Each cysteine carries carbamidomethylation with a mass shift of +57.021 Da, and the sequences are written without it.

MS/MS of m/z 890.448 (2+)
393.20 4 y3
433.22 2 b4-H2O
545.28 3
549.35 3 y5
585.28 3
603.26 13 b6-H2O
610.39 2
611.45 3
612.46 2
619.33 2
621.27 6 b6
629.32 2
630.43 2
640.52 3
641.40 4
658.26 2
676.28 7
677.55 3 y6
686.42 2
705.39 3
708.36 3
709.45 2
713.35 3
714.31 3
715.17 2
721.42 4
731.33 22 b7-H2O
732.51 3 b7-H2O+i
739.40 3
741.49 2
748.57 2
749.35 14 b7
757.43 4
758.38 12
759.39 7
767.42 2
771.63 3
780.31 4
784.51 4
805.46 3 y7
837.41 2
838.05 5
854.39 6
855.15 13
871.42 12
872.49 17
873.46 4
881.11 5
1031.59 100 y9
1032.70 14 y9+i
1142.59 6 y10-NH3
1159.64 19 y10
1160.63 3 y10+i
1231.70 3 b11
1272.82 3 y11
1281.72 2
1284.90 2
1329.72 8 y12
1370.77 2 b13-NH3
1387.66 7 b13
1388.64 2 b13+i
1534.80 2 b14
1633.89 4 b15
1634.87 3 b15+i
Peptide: GYTEGLQPEQQGVFVK, probability 0.99
Backbone bonds with an ion: 10 of 15 | From protein: Carbamoyl phosphate synthase pyrimidine-specific large chain (pyrAB, P25994) | Position in protein: 869-884 | Observed mass: 1778.881 Da | Termini: one end was not made by the enzyme

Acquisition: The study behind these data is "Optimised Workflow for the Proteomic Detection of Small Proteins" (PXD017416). Sample source (organism): Bacillus subtilis subsp. subtilis str. 168. Conditions of this sample: strain: 168 trp+; material: cells (intracellular proteins); extract: Lys-C digest; method: LTQ Orbitrap Elite, CID. Fragmentation mode: CID. Fragment m/z values are accurate only to about 0.5.